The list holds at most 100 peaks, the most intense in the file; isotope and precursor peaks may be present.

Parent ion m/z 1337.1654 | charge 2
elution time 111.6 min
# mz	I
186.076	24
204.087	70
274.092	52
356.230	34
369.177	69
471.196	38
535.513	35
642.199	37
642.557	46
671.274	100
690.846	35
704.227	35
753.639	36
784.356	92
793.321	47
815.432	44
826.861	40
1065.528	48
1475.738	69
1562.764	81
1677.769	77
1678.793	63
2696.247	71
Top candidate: (+42.01)-MEPAAEILVDSPDVVYSPETIEAR
ID confidence: 0.90
Molecular formula: C117H185N27O42S | Calculated monoisotopic mass: 2672.2891 Da | Precursor mass error: +10.1 ppm | Bond coverage: 8 of 23 | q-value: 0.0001
Explained peaks: 369.177 internal-EPAA, 471.196 b4, 671.274 b6, 784.356 b7, 815.432 y7, 1065.528 y9, 1475.738 y13, 1562.764 y14, 1677.769 y15

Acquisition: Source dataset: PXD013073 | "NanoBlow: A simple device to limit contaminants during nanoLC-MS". The sample analysed here came from Mus musculus. The study tests a simple gas-curtain device (NanoBlow) that keeps contaminant ions out of the mass spectrometer inlet during nanoLC-MS. A mouse brain tryptic digest was injected repeatedly at two peptide loads to follow contaminant build-up and peptide identifications over many injections. Experimental condition: material: brain tryptic digest; dose: 100 ng peptide injected. Enzymatic digestion was performed using trypsin. MS2 spectra: HCD, acquired on Q Exactive.